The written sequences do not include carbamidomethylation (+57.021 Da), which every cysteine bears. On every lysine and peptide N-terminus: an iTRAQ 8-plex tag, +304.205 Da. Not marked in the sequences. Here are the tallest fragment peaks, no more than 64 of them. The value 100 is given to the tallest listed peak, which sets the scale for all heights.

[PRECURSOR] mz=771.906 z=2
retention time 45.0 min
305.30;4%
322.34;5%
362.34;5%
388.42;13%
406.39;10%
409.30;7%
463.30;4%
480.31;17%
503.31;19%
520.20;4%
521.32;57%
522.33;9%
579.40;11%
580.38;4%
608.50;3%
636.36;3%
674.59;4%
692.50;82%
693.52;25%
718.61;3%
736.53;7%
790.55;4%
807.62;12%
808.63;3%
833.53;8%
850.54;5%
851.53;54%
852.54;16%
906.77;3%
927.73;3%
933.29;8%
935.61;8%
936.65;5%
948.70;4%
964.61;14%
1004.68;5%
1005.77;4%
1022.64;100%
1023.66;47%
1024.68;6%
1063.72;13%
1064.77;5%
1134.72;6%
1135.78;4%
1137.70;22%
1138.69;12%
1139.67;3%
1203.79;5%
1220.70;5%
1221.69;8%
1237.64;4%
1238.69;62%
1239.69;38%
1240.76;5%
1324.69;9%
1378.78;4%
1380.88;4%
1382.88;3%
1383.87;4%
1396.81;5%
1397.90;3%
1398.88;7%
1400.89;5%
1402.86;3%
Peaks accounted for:
y(9) 1022.64
y(6) 692.50
b(2) 521.32
b(5) 851.53
y(9) iso1 1023.66
y(6) iso1 693.52
y(10) 1137.70
b(2)-18 503.31
y(4) 480.31
b(5) iso1 852.54
b(6) 964.61
b(7) 1063.72
y(7) 807.62
y(10) iso1 1138.69
y(5) 579.40
b(1) 406.39
b(2) iso1 522.33
y(8) 935.61
b(5)-18 833.53
b(9) 1221.69
y(3) 409.30
b(4) 736.53
b(8) 1134.72
y(9)-18 1004.68
b(9)-18 1203.79
b(7) iso1 1064.77
y(2) 322.34
y(4)-17 463.30
b(8) iso1 1135.78
y(6)-18 674.59
y(7)-17 790.55
y(2)-17 305.30
y(7) iso1 808.63
b(3) 608.50
b(4)-18 718.61
Call: TDSQDLVASFR
ID confidence: very high, 99%
Modifications: only the fixed ones
Theoretical neutral mass: 1541.7992 Da
Explained intensity: 73%
Measured neutral mass: 1541.797 Da

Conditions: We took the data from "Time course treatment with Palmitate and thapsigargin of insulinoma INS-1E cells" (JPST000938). This one is from Rattus rattus. Recorded for this sample: material: INS-1E insulinoma cells; strain: INS-1E. Enzyme: trypsin. The spectra come from LTQ Orbitrap Velos, and fragmentation was by CID. Fragment tolerance: 0.5 m/z.